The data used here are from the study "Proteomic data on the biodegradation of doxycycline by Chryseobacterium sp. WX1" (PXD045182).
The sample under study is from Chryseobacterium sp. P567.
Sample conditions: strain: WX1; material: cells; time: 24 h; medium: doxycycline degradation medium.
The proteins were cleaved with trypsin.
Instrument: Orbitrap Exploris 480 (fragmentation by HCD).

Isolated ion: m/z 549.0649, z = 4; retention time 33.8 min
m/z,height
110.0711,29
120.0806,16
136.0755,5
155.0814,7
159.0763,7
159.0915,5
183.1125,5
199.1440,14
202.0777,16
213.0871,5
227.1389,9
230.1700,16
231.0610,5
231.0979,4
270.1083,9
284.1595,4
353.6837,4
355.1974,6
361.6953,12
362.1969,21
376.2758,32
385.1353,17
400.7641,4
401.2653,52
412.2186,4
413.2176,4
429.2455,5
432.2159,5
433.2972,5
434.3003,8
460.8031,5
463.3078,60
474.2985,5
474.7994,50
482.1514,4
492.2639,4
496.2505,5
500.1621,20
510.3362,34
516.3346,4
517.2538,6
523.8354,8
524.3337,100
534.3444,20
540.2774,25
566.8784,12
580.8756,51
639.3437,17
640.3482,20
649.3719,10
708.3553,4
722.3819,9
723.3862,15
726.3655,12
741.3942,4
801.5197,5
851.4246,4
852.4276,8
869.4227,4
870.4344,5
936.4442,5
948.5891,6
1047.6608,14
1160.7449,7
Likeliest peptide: (tmt)-K(tmt)VDFVIPGN(deam)DDASK(tmt)
Conf.: probable, 95%
Error: +0.3 ppm; Bonds covered: 9 of 13; Observed mass: 2192.230 Da; Order not shown by the fragments: K1-D3, G8-D10
Peak assignments:
immonium F: 120.0806
int(PG): 155.0814
int(AS): 159.0763
tag ion: 230.1700
int(N(deam)D): 231.0610
int(PGN(deam)): 270.1083
y1: 376.2758
int(PGN(deam)D): 385.1353
b3++: 401.2653
y2: 463.3078
b4++: 474.7994
int(PGN(deam)DD): 500.1621
y3-H2O: 516.3346
y8++: 517.2538
b5++: 524.3337
y3: 534.3444
b6++: 580.8756
y4: 649.3719
b3: 801.5197
y7: 936.4442
b4: 948.5891
b5: 1047.6608
b6: 1160.7449